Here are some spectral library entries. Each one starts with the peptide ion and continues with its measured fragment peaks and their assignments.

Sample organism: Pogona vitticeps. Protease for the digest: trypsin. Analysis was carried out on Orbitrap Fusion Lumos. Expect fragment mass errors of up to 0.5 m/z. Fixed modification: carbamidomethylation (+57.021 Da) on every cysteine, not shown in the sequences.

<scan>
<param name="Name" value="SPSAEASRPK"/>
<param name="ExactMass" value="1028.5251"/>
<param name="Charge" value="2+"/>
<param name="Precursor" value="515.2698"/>
<mz>157.04 159.07 185.09 230.21 244.19 254.14 272.18 307.24 311.26 315.21 325.16 343.23 377.36 379.87 385.23 400.34 412.01 414.28 423.36 426.24 428.34 434.29 436.40 440.24 441.85 443.32 443.90 451.28 454.16 457.97 462.51 471.93 479.22 482.79 487.34 491.62 492.61 497.25 498.08 501.42 506.29 509.29 543.26 556.32 558.34 628.37 629.46 630.33 664.31 669.42 680.55 687.42 699.42 700.43 717.37 740.45 758.44 786.40 799.50 827.45 845.48 882.54 885.43 886.51</mz>
<RelativeIntensity>19 6 21 4 8 8 10 4 4 4 11 7 4 6 4 8 4 10 23 3 3 4 4 3 9 6 11 6 6 4 10 84 10 6 18 4 5 11 5 32 43 8 4 3 42 8 4 4 3 7 7 63 22 6 4 3 48 14 6 10 100 4 7 13</RelativeIntensity>
<ion>"a(2)+" "" "b(2)+" "" "" "b(3)-H2O+" "b(3)+" "" "" "a(4)+" "b(4)-H2O+" "b(4)+" "" "" "" "y(3)+" "" "y(8)-H2O++" "y(8)++" "" "" "" "" "" "" "" "" "" "b(5)-H2O+" "" "" "y(9)++" "" "" "y(4)+" "" "" "" "" "" "precursor-H2O++" "" "b(6)+" "" "y(5)+" "" "" "b(7)+" "" "y(6)-H2O+" "" "y(6)+" "" "" "" "y(7)-H2O+" "y(7)+" "b(8)+" "" "y(8)-H2O+" "y(8)+" "" "" ""</ion>
</scan>
Probability correct: 99%

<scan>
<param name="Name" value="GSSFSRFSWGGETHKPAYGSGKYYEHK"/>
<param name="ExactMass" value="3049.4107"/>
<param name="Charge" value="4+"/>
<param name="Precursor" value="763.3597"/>
<mz>231.22 589.46 688.77 691.26 693.36 701.00 705.28 722.29 727.66 731.61 733.83 736.59 739.55 742.58 745.53 748.81 754.70 758.99 771.45 782.89 801.18 806.13 810.51 816.65 818.67 824.24 826.63 835.02 836.95 859.55 861.52 867.40 872.80 875.11 891.29 892.41 894.58 898.66 905.70 908.45 915.11 923.39 926.61 929.70 933.64 940.96 948.56 961.21 963.02 969.10 974.83 975.65 991.32 996.20 1004.71 1043.70 1052.77 1059.71 1063.71 1068.60 1274.73 1285.61 1338.77 1399.65</mz>
<RelativeIntensity>11 8 9 10 9 18 9 12 17 16 12 11 15 13 11 19 23 100 12 10 8 10 9 8 10 16 42 9 9 8 11 12 12 14 19 10 8 13 10 9 11 20 23 10 9 16 12 8 10 40 26 9 10 8 11 12 8 7 10 8 15 11 13 11</RelativeIntensity>
<ion>"" "y(15)+++" "" "" "" "" "" "y(5)-NH3+" "" "" "" "" "y(5)+" "" "" "" "" "precursor-H2O++++" "" "" "" "" "y(21)+++" "" "" "" "b(15)++" "" "" "" "" "y(6)+" "" "" "" "" "" "" "" "" "" "b(25)+++" "" "" "" "" "" "" "" "b(26)+++" "" "" "" "y(18)-H2O++" "" "" "" "" "" "y(9)+" "" "b(12)+ or y(11)-NH3+" "" "y(12)+"</ion>
</scan>
Probability correct: 99%